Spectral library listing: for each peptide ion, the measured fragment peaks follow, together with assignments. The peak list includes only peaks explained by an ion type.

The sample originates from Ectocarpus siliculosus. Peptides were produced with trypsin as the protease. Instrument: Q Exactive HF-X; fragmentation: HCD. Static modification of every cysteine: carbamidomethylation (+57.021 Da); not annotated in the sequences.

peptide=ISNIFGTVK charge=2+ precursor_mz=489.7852
72.082[13] Imm-V
84.081[14] Imm-K-NH3
86.097[100] Imm-L/I
87.056[8] Imm-N
120.081[9] Imm-F
129.103[11] y1-H2O
130.087[5] y1-NH3
147.113[8] y1
173.129[17] a2
201.124[12] b2
229.155[8] y2-NH3
315.167[6] b3
404.251[7] y4
551.319[10] y5
778.447[5] y7
865.484[9] y8
Conf.: 0.99

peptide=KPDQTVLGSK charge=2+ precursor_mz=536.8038
84.081[100] Imm-K-NH3
86.097[21] Imm-L/I
101.108[11] a1
129.103[79] y1-H2O
130.087[17] y1-NH3
147.113[47] y1
216.135[8] y2-H2O
226.155[16] b2
234.146[17] y2
291.167[20] y3
404.250[15] y4
472.756[20] y9^2
527.798[24] precursor-H2O^2
528.292[29] precursor-NH3^2
732.423[11] y7
782.435[7] b7
847.452[15] y8
944.500[44] y9
Conf.: 0.99

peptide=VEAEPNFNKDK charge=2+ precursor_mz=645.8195
102.056[14] Imm-E
129.102[30] y1-H2O
130.087[7] y1-NH3
147.113[18] y1
173.092[10] internal EA-CO
201.088[25] internal EA
201.123[67] a2
212.104[5] internal PN
229.118[97] b2
262.142[8] y2
300.155[42] b3
330.131[8] internal EAE
390.234[5] y3
429.199[11] b4
431.724[33] y7^2
473.213[5] internal PNFN
504.275[8] y4
531.765[7] y9^2
587.278[7] y10-H2O^2
596.288[12] y10^2
636.814[11] precursor-H2O^2
651.348[7] y5
716.336[6] internal PNFNKD
765.393[5] y6
845.408[11] y7-NH3
862.441[100] y7
973.465[7] y8-H2O
991.477[9] y8
1045.487[6] y9-NH3
1062.519[40] y9
1191.563[5] y10
Conf.: 0.99